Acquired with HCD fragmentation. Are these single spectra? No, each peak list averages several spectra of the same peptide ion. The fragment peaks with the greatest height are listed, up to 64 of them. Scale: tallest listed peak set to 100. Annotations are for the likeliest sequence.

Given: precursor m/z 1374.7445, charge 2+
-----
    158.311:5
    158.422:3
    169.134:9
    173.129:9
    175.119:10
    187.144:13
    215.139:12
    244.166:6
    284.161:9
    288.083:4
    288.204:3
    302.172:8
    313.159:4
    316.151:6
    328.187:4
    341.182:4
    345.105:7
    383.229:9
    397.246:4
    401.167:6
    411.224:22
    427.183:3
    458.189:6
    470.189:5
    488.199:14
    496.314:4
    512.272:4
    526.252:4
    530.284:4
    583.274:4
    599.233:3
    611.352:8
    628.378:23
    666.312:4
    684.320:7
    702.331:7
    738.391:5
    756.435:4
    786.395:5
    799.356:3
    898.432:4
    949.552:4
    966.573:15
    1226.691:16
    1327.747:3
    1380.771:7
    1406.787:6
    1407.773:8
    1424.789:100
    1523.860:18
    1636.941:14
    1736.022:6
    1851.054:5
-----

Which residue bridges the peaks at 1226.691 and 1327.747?
It works out to 101.056, which fits threonine (T) (residue mass 101.048).

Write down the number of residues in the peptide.
The peptide is 26 residues long.

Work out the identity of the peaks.
y1 (175.119); y2 (288.204); y6 (628.378); y7 (756.435); y9 (966.573); y11 (1226.691); y12 (1327.747); y13 (1424.789); y14 (1523.860); y15 (1636.941); y16 (1736.022); y17 (1851.054); b2 (215.139); b3 (302.172); b5 (530.284); b7 (702.331); y6-17 (611.352); y9-17 (949.552); y13-18 (1406.787); y13-17 (1407.773); b3-18 (284.161); b4-18 (397.246); b5-18 (512.272); b7-18 (684.320); a2 (187.144); DGD internal (288.083); SLD internal (316.151); DVL internal (328.187); PGSV internal (341.182); LDGD internal (401.167); PVDV internal (411.224); DPVD internal (427.183)

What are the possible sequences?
{"TLSLDGDPVDVLVPTPYPLQPGSVIR": "99%"}

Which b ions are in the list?
b2, b3, b5 and b7.

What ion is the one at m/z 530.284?
It is b5 at m/z 530.284: the first 5 residues (TLSLD), charge 1+.

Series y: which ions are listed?
y1, y2, y6, y7, y9, y11, y12, y13, y14, y15, y16 and y17.

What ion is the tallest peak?
The peak at m/z 1424.789 belongs to y13, i.e. the last 13 residues (PTPYPLQPGSVIR), charge 1+.